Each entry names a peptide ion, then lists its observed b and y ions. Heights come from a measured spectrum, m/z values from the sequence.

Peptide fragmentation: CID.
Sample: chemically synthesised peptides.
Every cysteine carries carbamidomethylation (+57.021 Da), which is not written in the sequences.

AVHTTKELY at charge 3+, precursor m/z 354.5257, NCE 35
• (154.5895,1%) <b3++>
• (171.1128,3%) <b2>
• (182.0812,45%) <y1>
• (205.1133,1%) <b4++>
• (255.6372,1%) <b5++>
• (276.6550,1%) <y4++>
• (295.1652,1%) <y2>
• (308.1717,5%) <b3>
• (319.6847,4%) <b6++>
• (327.1789,4%) <y5++>
• (377.7027,4%) <y6++>
• (384.2060,6%) <b7++>
• (409.2194,4%) <b4>
• (424.2078,2%) <y3>
• (440.7480,100%) <b8++>
• (446.2322,25%) <y7++>
• (495.7664,29%) <y8++>
• (510.2671,2%) <b5>
• (552.3028,3%) <y4>
• (638.3621,1%) <b6>
• (653.3505,1%) <y5>
• (754.3981,1%) <y6>
• (767.4046,2%) <b7>

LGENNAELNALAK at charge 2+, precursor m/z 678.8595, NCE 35
• (218.1499,9%) <y2>
• (300.1554,6%) <b3>
• (315.2027,1%) <y6++>
• (331.2340,11%) <y3>
• (402.2711,17%) <y4>
• (414.1983,7%) <b4>
• (415.2425,2%) <y8++>
• (472.2640,1%) <y9++>
• (516.3140,40%) <y5>
• (528.2413,10%) <b5>
• (529.2855,4%) <y10++>
• (593.8068,7%) <y11++>
• (599.2784,9%) <b6>
• (622.3175,12%) <y12++>
• (629.3981,63%) <y6>
• (728.3210,7%) <b7>
• (758.4407,100%) <y7>
• (829.4778,60%) <y8>
• (841.4050,6%) <b8>
• (943.5208,30%) <y9>
• (955.4479,4%) <b9>
• (1026.4851,7%) <b10>
• (1057.5636,28%) <y10>
• (1139.5691,10%) <b11>
• (1186.6062,2%) <y11>
• (1210.6062,8%) <b12>
• (1243.6277,5%) <y12>

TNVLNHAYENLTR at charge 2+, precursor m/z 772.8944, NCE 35
• (216.0979,1%) <b2>
• (276.1666,5%) <y2>
• (315.1663,22%) <b3>
• (340.1797,1%) <b6++>
• (375.6983,1%) <b7++>
• (389.2507,4%) <y3>
• (398.2034,1%) <y6++>
• (428.2504,7%) <b4>
• (502.2514,13%) <y8++>
• (503.2936,31%) <y4>
• (521.7513,1%) <b9++>
• (542.2933,8%) <b5>
• (559.2729,19%) <y9++>
• (578.7727,1%) <b10++>
• (615.8149,36%) <y10++>
• (632.3362,27%) <y5>
• (635.3148,5%) <b11++>
• (665.3491,43%) <y11++>
• (679.3522,35%) <b6>
• (685.8386,2%) <b12++>
• (722.3706,14%) <y12++>
• (750.3893,50%) <b7>
• (795.3995,76%) <y6>
• (866.4366,100%) <y7>
• (913.4526,15%) <b8>
• (1003.4955,96%) <y8>
• (1042.4952,20%) <b9>
• (1117.5385,93%) <y9>
• (1156.5382,5%) <b10>
• (1230.6226,40%) <y10>
• (1269.6222,8%) <b11>
• (1329.6909,6%) <y11>
• (1370.6699,6%) <b12>
• (1443.7339,1%) <y12>

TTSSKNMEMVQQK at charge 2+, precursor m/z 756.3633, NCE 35
• (275.1714,8%) <y2>
• (290.1347,1%) <b3>
• (310.1559,1%) <b6++>
• (377.1667,4%) <b4>
• (403.2299,17%) <y3>
• (440.1975,1%) <b8++>
• (447.2146,1%) <y7++>
• (502.2984,28%) <y4>
• (504.2361,2%) <y8++>
• (505.2617,16%) <b5>
• (555.2519,5%) <b10++>
• (568.2836,10%) <y9++>
• (611.7996,25%) <y10++>
• (619.2812,15%) <b11++>
• (619.3046,15%) <b6>
• (633.3389,46%) <y5>
• (655.3156,96%) <y11++>
• (683.3105,13%) <b12++>
• (705.8394,16%) <y12++>
• (750.3451,4%) <b7>
• (762.3815,9%) <y6>
• (879.3876,25%) <b8>
• (893.4219,33%) <y7>
• (1007.4648,100%) <y8>
• (1010.4282,23%) <b9>
• (1109.4966,44%) <b10>
• (1135.5598,13%) <y9>
• (1222.5918,10%) <y10>
• (1237.5552,21%) <b11>
• (1309.6239,16%) <y11>
• (1365.6138,11%) <b12>
• (1410.6715,1%) <y12>

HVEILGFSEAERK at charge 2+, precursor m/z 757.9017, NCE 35
• (237.1346,26%) <b2>
• (303.2139,18%) <y2>
• (325.1870,4%) <b6++>
• (360.1878,2%) <y6++>
• (366.1772,15%) <b3>
• (432.2565,16%) <y3>
• (442.2372,5%) <b8++>
• (462.2327,7%) <y8++>
• (479.2613,40%) <b4>
• (503.2936,18%) <y4>
• (518.7747,6%) <y9++>
• (542.2771,5%) <b10++>
• (575.3168,6%) <y10++>
• (592.3453,54%) <b5>
• (606.7984,8%) <b11++>
• (632.3362,14%) <y5>
• (639.8381,18%) <y11++>
• (649.3668,20%) <b6>
• (689.3723,34%) <y12++>
• (719.3682,39%) <y6>
• (796.4352,22%) <b7>
• (866.4366,33%) <y7>
• (883.4672,6%) <b8>
• (923.4581,100%) <y8>
• (1012.5098,11%) <b9>
• (1036.5422,44%) <y9>
• (1083.5470,10%) <b10>
• (1149.6262,26%) <y10>
• (1212.5895,21%) <b11>
• (1278.6688,80%) <y11>
• (1368.6907,16%) <b12>
• (1377.7373,7%) <y12>

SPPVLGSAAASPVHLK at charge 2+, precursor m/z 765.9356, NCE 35
• (260.1969,2%) <y2>
• (282.1448,3%) <b3>
• (381.2133,13%) <b4>
• (397.2558,9%) <y3>
• (411.7452,1%) <y8++>
• (447.2638,2%) <y9++>
• (490.7798,1%) <y10++>
• (494.2973,33%) <b5>
• (496.3242,1%) <y4>
• (519.2905,1%) <y11++>
• (551.3188,12%) <b6>
• (575.8326,4%) <y12++>
• (593.3770,38%) <y5>
• (625.3668,1%) <y13++>
• (636.3408,4%) <b14++>
• (638.3508,8%) <b7>
• (673.8932,33%) <y14++>
• (680.4090,45%) <y6>
• (692.8828,7%) <b15++>
• (709.3879,24%) <b8>
• (722.4196,24%) <y15++>
• (751.4461,34%) <y7>
• (780.4250,17%) <b9>
• (822.4832,53%) <y8>
• (851.4622,28%) <b10>
• (893.5203,30%) <y9>
• (938.4942,17%) <b11>
• (980.5524,30%) <y10>
• (1037.5739,100%) <y11>
• (1134.6154,10%) <b13>
• (1150.6578,35%) <y12>
• (1249.7263,8%) <y13>
• (1271.6743,10%) <b14>
• (1346.7791,31%) <y14>
• (1384.7583,7%) <b15>

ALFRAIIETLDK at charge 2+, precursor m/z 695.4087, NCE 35
• (262.1397,28%) <y2>
• (332.1969,1%) <b3>
• (375.2238,12%) <y3>
• (393.2552,1%) <b7++>
• (416.2448,1%) <y7++>
• (451.7633,3%) <y8++>
• (476.2715,48%) <y4>
• (488.2980,11%) <b4>
• (508.3004,4%) <b9++>
• (559.3351,9%) <b5>
• (564.8424,5%) <b10++>
• (603.3481,9%) <y10++>
• (605.3141,24%) <y5>
• (622.3559,4%) <b11++>
• (659.8901,9%) <y11++>
• (672.4191,54%) <b6>
• (718.3981,19%) <y6>
• (785.5032,59%) <b7>
• (831.4822,13%) <y7>
• (902.5193,19%) <y8>
• (914.5458,100%) <b8>
• (1015.5935,39%) <b9>
• (1058.6205,3%) <y9>
• (1128.6776,60%) <b10>
• (1205.6888,3%) <y10>
• (1243.7045,88%) <b11>

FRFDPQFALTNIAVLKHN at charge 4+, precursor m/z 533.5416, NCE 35
• (171.1044,1%) <y4+++>
• (204.1272,1%) <y5+++>
• (226.1263,5%) <b3++>
• (256.1530,1%) <y4++>
• (265.5009,1%) <y7+++>
• (270.1197,1%) <y2>
• (283.6397,2%) <b4++>
• (303.5153,1%) <y8+++>
• (304.1768,1%) <b2>
• (305.6872,1%) <y5++>
• (332.1661,5%) <b5++>
• (337.1978,1%) <y9+++>
• (341.2057,4%) <y6++>
• (374.8925,3%) <y10+++>
• (396.1954,43%) <b6++>
• (398.2146,4%) <y3>
• (398.5715,4%) <y11+++>
• (447.5944,40%) <y12+++>
• (451.2452,1%) <b3>
• (454.7693,7%) <y8++>
• (469.7296,51%) <b7++>
• (490.2805,2%) <y13+++>
• (505.2481,1%) <b8++>
• (505.2931,100%) <y9++>
• (511.2987,4%) <y4>
• (522.6315,50%) <y14+++>
• (560.9738,1%) <y15+++>
• (561.7902,62%) <b9++>
• (561.8351,62%) <y10++>
• (566.2722,26%) <b4>
• (597.3537,69%) <y11++>
• (610.3671,3%) <y5>
• (612.3140,3%) <b10++>
• (621.3489,1%) <b16+++>
• (662.0303,6%) <y17+++>
• (663.3250,3%) <b5>
• (667.0353,2%) <b17+++>
• (669.3355,5%) <b11++>
• (670.8879,67%) <y12++>
• (681.4042,2%) <y6>
• (734.9172,3%) <y13++>
• (761.3961,1%) <b13++>
• (783.4435,1%) <y14++>
• (791.3835,16%) <b6>
• (794.4883,1%) <y7>
• (810.9303,1%) <b14++>
• (840.9570,1%) <y15++>
• (867.4723,1%) <b15++>
• (908.5312,1%) <y8>
• (914.4912,1%) <y16++>
• (931.5198,1%) <b16++>
• (938.4519,2%) <b7>
• (992.5418,1%) <y17++>
• (1009.4890,1%) <b8>
• (1009.5789,1%) <y9>
• (1122.5731,1%) <b9>
• (1122.6630,1%) <y10>
• (1193.7001,1%) <y11>

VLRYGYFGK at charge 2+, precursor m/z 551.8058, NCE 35
• (204.1343,26%) <y2>
• (213.1598,2%) <b2>
• (286.1474,1%) <y5++>
• (295.1765,1%) <b5++>
• (351.2027,28%) <y3>
• (369.2609,19%) <b3>
• (376.7081,2%) <b6++>
• (445.7296,10%) <y7++>
• (478.7531,5%) <b8++>
• (502.2716,12%) <y8++>
• (514.2660,7%) <y4>
• (532.3242,5%) <b4>
• (571.2875,7%) <y5>
• (589.3456,9%) <b5>
• (734.3508,26%) <y6>
• (752.4090,58%) <b6>
• (890.4519,17%) <y7>
• (899.4774,100%) <b7>
• (956.4988,95%) <b8>
• (1003.5359,5%) <y8>

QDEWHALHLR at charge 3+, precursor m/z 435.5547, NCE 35
• (175.1190,4%) <y1>
• (213.1346,10%) <y3++>
• (244.0928,6%) <b2>
• (269.6766,5%) <y4++>
• (288.2030,11%) <y2>
• (305.1952,33%) <y5++>
• (348.6404,30%) <b5++>
• (373.1354,6%) <b3>
• (373.7246,43%) <y6++>
• (384.1590,5%) <b6++>
• (425.2619,24%) <y3>
• (466.7643,100%) <y7++>
• (509.2305,2%) <b8++>
• (531.2856,36%) <y8++>
• (538.3460,34%) <y4>
• (565.7725,1%) <b9++>
• (588.7991,16%) <y9++>
• (609.3831,15%) <y5>
• (696.2736,2%) <b5>
• (746.4420,1%) <y6>
• (767.3107,1%) <b6>
• (880.3948,1%) <b7>

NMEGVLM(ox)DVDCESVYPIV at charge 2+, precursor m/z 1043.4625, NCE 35
• (328.2231,19%) <y3>
• (432.1548,1%) <b4>
• (491.2864,34%) <y4>
• (531.2231,5%) <b5>
• (590.3548,1%) <y5>
• (644.3073,3%) <b6>
• (677.3868,5%) <y6>
• (791.3427,6%) <b7>
• (806.4294,4%) <y7>
• (906.3696,5%) <b8>
• (966.4601,4%) <y8>
• (1005.4380,100%) <b9>
• (1081.4871,84%) <y9>
• (1120.4650,9%) <b10>
• (1180.5554,3%) <y10>
• (1280.4956,2%) <b11>
• (1409.5382,10%) <b12>
• (1442.6178,6%) <y12>
• (1496.5702,3%) <b13>
• (1555.7019,8%) <y13>
• (1595.6385,56%) <b14>
• (1654.7703,1%) <y14>
• (1711.7917,3%) <y15>
• (1758.7019,76%) <b15>
• (1840.8344,1%) <y16>

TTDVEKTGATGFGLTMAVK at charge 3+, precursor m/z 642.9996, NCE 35
• (203.1026,6%) <b2>
• (246.1812,2%) <y2>
• (275.1569,1%) <y5++>
• (317.2183,2%) <y3>
• (318.1296,5%) <b3>
• (331.6989,1%) <y6++>
• (337.6714,1%) <b6++>
• (360.2097,1%) <y7++>
• (388.1953,1%) <b7++>
• (417.1980,6%) <b4>
• (433.7439,4%) <y8++>
• (448.2588,8%) <y4>
• (452.2245,2%) <b9++>
• (462.2546,3%) <y9++>
• (502.7484,4%) <b10++>
• (512.7784,7%) <y10++>
• (531.2591,7%) <b11++>
• (546.2406,5%) <b5>
• (548.2970,2%) <y11++>
• (549.3065,13%) <y5>
• (576.8077,3%) <y12++>
• (604.7933,16%) <b12++>
• (627.3315,7%) <y13++>
• (633.3041,19%) <b13++>
• (662.3906,10%) <y6>
• (674.3356,2%) <b6>
• (689.8461,6%) <b14++>
• (691.3790,4%) <y14++>
• (719.4120,34%) <y7>
• (740.3699,3%) <b15++>
• (755.9003,17%) <y15++>
• (775.3832,3%) <b7>
• (805.4346,15%) <y16++>
• (805.8901,15%) <b16++>
• (832.4047,6%) <b8>
• (841.4087,7%) <b17++>
• (862.9480,100%) <y17++>
• (866.4804,10%) <y8>
• (890.9429,12%) <b18++>
• (903.4418,6%) <b9>
• (913.4719,4%) <y18++>
• (923.5019,12%) <y9>
• (1004.4895,3%) <b10>
• (1024.5496,2%) <y10>
• (1061.5110,6%) <b11>
• (1095.5867,1%) <y11>
• (1208.5793,1%) <b12>
• (1378.6849,1%) <b14>

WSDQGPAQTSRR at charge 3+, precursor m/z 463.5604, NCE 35
• (166.1137,1%) <y2++>
• (175.1190,4%) <y1>
• (209.6297,1%) <y3++>
• (260.1535,4%) <y4++>
• (274.1186,8%) <b2>
• (324.1828,3%) <y5++>
• (331.2201,1%) <y2>
• (359.7014,4%) <y6++>
• (389.1456,7%) <b3>
• (408.2278,25%) <y7++>
• (418.2521,5%) <y3>
• (436.7385,74%) <y8++>
• (500.7678,36%) <y9++>
• (517.2042,3%) <b4>
• (558.2812,100%) <y10++>
• (574.2256,3%) <b5>
• (601.7972,82%) <y11++>
• (607.7811,22%) <b11++>
• (647.3583,1%) <y5>
• (671.2784,1%) <b6>
• (718.3954,1%) <y6>
• (742.3155,1%) <b7>
• (870.3741,1%) <b8>